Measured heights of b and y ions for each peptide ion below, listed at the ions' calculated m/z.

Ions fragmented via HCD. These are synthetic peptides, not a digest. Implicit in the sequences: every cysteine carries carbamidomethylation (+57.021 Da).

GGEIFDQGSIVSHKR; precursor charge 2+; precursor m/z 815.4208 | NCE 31
115.0502	21	b2
175.1190	29	y1
244.0928	100	b3
303.2139	15	y2
357.1768	39	b4
440.2728	18	y3
442.2591	2	y8^2+
504.2453	12	b5
506.2883	15	y9^2+
527.3049	56	y4
563.8018	18	y10^2+
619.2722	10	b6
626.3733	37	y5
637.3360	48	y11^2+
693.8781	25	y12^2+
739.4573	19	y6
747.3308	6	b7
758.3994	6	y13^2+
786.9101	4	y14^2+
804.3522	3	b8
826.4894	27	y7
883.5108	85	y8
891.3843	4	b9
1004.4683	3	b10
1011.5694	63	y9
1103.5367	2	b11
1126.5963	73	y10
1273.6648	77	y11
1327.6277	2	b13
1386.7488	3	y12
1455.7227	5	b14

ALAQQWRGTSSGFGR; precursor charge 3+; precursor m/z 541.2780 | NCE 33
175.1190	2	y1
185.1284	18	b2
256.1656	2	b3
436.2303	2	y4
462.7359	4	y9^2+
523.2623	3	y5
555.7756	14	y10^2+
610.2944	3	y6
619.8049	24	y11^2+
683.8342	28	y12^2+
711.3420	5	y7
719.3527	100	y13^2+
768.3635	4	y8
775.8948	4	y14^2+

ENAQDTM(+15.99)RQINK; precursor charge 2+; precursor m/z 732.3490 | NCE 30
147.1128	33	y1
244.0928	44	b2
261.1557	100	y2
315.1299	33	b3
374.2398	22	y3
545.7327	11	b9^2+
558.2155	11	b5
575.2877	22	y9^2+
610.8062	56	y10^2+
658.3995	11	y5
659.2962	11	b11^2+
667.8277	44	y11^2+
906.4825	33	y7
1021.5095	44	y8
1090.4583	11	b9
1149.5681	22	y9
1203.5422	56	b10
1220.6052	11	y10
1317.5852	11	b11

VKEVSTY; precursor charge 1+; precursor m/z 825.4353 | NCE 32
182.0812	9	y1
228.1707	48	b2
283.1288	23	y2
357.2133	100	b3
370.1609	7	y3
456.2816	36	b4
469.2293	5	y4
543.3137	19	b5
598.2719	3	y5
644.3614	15	b6
726.3668	17	y6

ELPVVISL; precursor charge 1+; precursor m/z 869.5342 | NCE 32
219.1339	26	y2
243.1339	43	b2
340.1867	41	b3
439.2551	40	b4
538.3235	100	b5
627.4076	47	y6
651.4076	29	b6

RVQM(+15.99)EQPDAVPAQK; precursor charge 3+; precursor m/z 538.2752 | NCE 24
147.1128	1	y1
222.1343	5	y4^2+
256.1768	5	b2
266.1390	11	b4^2+
275.1714	1	y2
330.6603	34	b5^2+
384.2354	24	b3
394.6896	18	b6^2+
413.2269	77	y8^2+
443.2613	48	y4
500.7295	2	b8^2+
531.2708	21	b4
536.2480	6	b9^2+
542.3297	8	y5
585.7822	2	b10^2+
613.3668	15	y6
660.3134	23	b5
679.3245	2	y12^2+
728.3937	11	y7
788.3719	54	b6
825.4465	100	y8
1071.4888	4	b9
1170.5571	1	b10

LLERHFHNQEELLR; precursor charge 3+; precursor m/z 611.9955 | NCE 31
175.1190	44	y1
227.1754	13	b2
288.2030	6	y2
401.2871	18	y3
451.2405	4	y7^2+
467.2563	37	b7^2+
512.3191	24	b4
519.7700	62	y8^2+
524.2778	69	b8^2+
530.3297	34	y4
588.3071	38	b9^2+
593.3042	25	y9^2+
649.3780	39	b5
652.8284	22	b10^2+
659.3723	57	y5
717.3497	37	b11^2+
739.8842	13	y11^2+
773.8917	23	b12^2+
787.4308	60	y6
796.4464	72	b6
804.4055	65	y12^2+
860.9475	45	y13^2+
901.4738	100	y7
933.5054	18	b7
1038.5327	16	y8